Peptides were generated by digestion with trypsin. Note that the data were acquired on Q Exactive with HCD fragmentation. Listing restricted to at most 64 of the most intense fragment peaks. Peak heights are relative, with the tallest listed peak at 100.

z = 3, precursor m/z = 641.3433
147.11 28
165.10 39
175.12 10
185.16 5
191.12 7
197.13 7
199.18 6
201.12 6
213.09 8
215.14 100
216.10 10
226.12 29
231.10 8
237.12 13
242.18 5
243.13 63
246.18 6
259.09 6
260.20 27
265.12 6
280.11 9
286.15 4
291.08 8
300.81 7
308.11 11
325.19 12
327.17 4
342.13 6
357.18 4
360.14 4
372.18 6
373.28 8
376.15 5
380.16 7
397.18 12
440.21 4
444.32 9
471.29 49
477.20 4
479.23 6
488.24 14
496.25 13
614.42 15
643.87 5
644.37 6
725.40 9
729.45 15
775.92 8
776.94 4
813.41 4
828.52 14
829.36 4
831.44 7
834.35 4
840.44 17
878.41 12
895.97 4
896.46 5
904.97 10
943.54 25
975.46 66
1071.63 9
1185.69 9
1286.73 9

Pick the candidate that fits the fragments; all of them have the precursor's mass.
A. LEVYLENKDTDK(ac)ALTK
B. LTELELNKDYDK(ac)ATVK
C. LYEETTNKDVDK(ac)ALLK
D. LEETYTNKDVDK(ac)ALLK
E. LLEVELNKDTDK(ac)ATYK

LEETYTNKDVDK(ac)ALLK, choice D. Matching the b and y ions to the spectrum gives 4 for A, 4 for B, 13 for C, 18 for D and 2 for E.

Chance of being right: 90%
Fragment annotation:
147.11,y1
213.09,internal-ET-18
215.14,a2
216.10,internal-TN
231.10,internal-ET
237.12,internal-TY-28
242.18,y2-18
243.13,b2
259.09,internal-EE
260.20,y2
265.12,internal-TY
357.18,internal-DK(ac)A
372.18,b3
373.28,y3
444.32,y4
614.42,y5
643.87,y11^2
644.37,y11^2 isotope
725.40,y12^2
729.45,y6
775.92,y13^2
828.52,y7
831.44,y14-18^2
834.35,b7-17
840.44,y14^2
895.97,y15-18^2
896.46,y15-17^2
904.97,y15^2
943.54,y8
1071.63,y9
1185.69,y10
1286.73,y11